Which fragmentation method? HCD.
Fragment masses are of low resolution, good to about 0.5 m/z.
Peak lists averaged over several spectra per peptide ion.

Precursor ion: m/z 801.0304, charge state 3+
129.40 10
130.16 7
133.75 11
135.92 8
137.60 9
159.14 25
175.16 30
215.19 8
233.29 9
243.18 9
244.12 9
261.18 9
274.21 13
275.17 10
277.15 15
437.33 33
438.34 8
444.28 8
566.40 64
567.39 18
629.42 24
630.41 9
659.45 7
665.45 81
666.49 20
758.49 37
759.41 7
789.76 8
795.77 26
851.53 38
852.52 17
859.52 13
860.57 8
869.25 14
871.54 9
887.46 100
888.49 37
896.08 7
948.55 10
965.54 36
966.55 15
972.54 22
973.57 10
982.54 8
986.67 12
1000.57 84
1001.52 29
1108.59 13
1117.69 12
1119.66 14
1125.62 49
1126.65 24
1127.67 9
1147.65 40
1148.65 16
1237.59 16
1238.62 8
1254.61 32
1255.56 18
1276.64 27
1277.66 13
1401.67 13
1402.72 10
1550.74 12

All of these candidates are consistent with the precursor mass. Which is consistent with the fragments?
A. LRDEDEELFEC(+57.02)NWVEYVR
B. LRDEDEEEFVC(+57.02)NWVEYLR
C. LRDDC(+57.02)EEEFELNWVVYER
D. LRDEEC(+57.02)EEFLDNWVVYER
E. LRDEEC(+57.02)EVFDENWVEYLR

LRDEDEELFEC(+57.02)NWVEYVR, choice A. Count the b and y ions that match: 22 for A, 7 for B, 10 for C, 8 for D and 3 for E.

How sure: very strong
Peaks accounted for: 135.92 is b2^2+, 137.60 is y2^2+, 159.14 is W immonium, 175.16 is y1, 274.21 is y2, 437.33 is y3, 438.34 is y3 isotope, 444.28 is b7^2+, 566.40 is y4, 567.39 is y4 isotope, 629.42 is b5, 630.41 is b5 isotope, 665.45 is y5, 666.49 is y5 isotope, 851.53 is y6, 852.52 is y6 isotope, 869.25 is b13^2+, 887.46 is b7, 888.49 is b7 isotope, 948.55 is y7-NH3, 965.54 is y7, 966.55 is y7 isotope, 972.54 is a8, 982.54 is b8-H2O, 1000.57 is b8, 1001.52 is b8 isotope, 1108.59 is y8-NH3, 1125.62 is y8, 1126.65 is y8 isotope, 1147.65 is b9, 1148.65 is b9 isotope, 1237.59 is y9-NH3, 1238.62 is y9-NH3 isotope, 1254.61 is y9, 1255.56 is y9 isotope, 1276.64 is b10, 1277.66 is b10 isotope, 1401.67 is y10, 1402.72 is y10 isotope, 1550.74 is b12